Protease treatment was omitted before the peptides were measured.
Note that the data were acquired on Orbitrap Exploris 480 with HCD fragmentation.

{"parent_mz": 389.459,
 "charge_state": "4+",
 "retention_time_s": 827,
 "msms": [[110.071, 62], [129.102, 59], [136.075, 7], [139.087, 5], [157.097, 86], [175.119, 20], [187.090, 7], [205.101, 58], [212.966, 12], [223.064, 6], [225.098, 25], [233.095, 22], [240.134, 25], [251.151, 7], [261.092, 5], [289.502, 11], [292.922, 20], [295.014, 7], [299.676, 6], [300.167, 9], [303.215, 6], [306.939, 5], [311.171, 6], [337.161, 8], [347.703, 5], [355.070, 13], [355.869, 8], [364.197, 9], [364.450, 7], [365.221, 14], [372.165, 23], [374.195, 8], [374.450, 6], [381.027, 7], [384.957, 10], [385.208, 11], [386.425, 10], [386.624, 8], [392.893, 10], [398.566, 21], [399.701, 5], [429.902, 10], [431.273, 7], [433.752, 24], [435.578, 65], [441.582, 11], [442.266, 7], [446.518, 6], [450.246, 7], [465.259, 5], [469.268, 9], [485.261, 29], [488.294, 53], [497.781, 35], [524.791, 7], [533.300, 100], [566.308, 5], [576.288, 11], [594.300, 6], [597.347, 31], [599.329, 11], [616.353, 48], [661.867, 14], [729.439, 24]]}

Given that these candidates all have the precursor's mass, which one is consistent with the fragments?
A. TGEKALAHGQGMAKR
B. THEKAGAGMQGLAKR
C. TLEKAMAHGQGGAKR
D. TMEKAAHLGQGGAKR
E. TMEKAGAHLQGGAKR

Answer: E

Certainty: high
Labelled peaks:
y1: 175.119
y2: 303.215
y4: 431.273
y5: 488.294
y6: 616.353
y7: 729.439
y7²⁺: 365.221
y8²⁺: 433.752
y8³⁺: 289.502
y9²⁺: 469.268
y10²⁺: 497.781
y11²⁺: 533.300
y11³⁺: 355.869
y12²⁺: 597.347
y12³⁺: 398.566
y13²⁺: 661.867
y13³⁺: 441.582
y14³⁺: 485.261
y14⁴⁺: 364.197
b2: 233.095
y6-NH3: 599.329
y6-NH3²⁺: 300.167
y11-NH3²⁺: 524.791
a2: 205.101
prec-H2O⁴⁺: 384.957
internal HL: 251.151
internal ME: 261.092
internal AGAH: 337.161
internal AHLQ: 450.246
imm H: 110.071
y14⁴⁺ iso1: 364.450
prec-H2O⁴⁺ iso1: 385.208